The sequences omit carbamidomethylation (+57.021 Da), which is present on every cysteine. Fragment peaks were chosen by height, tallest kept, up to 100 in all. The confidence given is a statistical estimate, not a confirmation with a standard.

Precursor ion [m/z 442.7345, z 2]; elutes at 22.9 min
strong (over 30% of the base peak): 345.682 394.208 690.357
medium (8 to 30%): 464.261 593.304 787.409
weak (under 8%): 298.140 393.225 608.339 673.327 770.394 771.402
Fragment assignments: 393.225: y3 +FAR, 464.261: y4 +A, 593.304: y5 +E, 690.357: y6 +P, 345.682: y6^2, 787.409: y7 +P, 394.208: y7^2, 673.327: y6-17, 298.140: internal PEA
What it could be:
1. PPPEAFAR (0.99)
Mods: none; Monoisotopic mass: 883.4552 Da; Precursor error: -0.9 ppm; Intensity explained: 96%; Bond coverage: 5 of 7; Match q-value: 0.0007; Specificity: one end was not made by the enzyme; Order not fixed by the main ion series: F6-R8

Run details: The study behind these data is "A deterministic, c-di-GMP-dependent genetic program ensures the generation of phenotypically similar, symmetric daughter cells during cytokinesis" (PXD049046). The material is from Myxococcus xanthus. The sample: material: cells; treatment: biotin 100 µM and cephalexin 35 µg/ml; time: 4 h; medium: 1% CTT liquid medium; extract: streptavidin enrichment of biotinylated proteins, on-bead tryptic digest. Protease used: trypsin. The fragmentation method was HCD, and the measurements were made on Orbitrap Exploris 480.